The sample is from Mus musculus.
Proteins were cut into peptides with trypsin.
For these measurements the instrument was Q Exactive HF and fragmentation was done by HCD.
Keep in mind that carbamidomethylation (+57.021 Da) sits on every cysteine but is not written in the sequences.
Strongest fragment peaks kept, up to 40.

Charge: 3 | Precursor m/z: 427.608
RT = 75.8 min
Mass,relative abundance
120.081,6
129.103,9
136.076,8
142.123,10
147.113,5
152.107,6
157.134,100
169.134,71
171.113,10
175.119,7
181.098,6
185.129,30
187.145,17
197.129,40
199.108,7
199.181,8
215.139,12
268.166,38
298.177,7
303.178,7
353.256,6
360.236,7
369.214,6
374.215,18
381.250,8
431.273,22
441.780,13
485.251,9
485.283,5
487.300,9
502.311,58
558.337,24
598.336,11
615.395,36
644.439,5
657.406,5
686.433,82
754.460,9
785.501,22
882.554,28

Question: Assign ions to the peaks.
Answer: 147.113 = y1, 360.236 = y3, 431.273 = y4, 502.311 = y5, 615.395 = y6, 686.433 = y7, 785.501 = y8, 882.554 = y9, 441.780 = y9++, 185.129 = b2, 129.103 = y1-H2O, 485.283 = y5-NH3, 381.250 = b4-H2O, 157.134 = a2, 169.134 = PV-CO internal, 171.113 = VA internal, 181.098 = TP-H2O internal, 187.145 = LT-CO internal, 197.129 = PV internal, 199.108 = TP internal, 215.139 = LT internal, 268.166 = PVA internal, 298.177 = TPV internal, 369.214 = TPVA internal

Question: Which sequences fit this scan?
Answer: {"ALLTPVAIAAGRK": "high"}

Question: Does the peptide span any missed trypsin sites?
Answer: Missed cleavage count: 1; located after R12.

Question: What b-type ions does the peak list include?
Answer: b2.

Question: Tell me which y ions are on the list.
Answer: y1, y3, y4, y5, y6, y7, y8 and y9.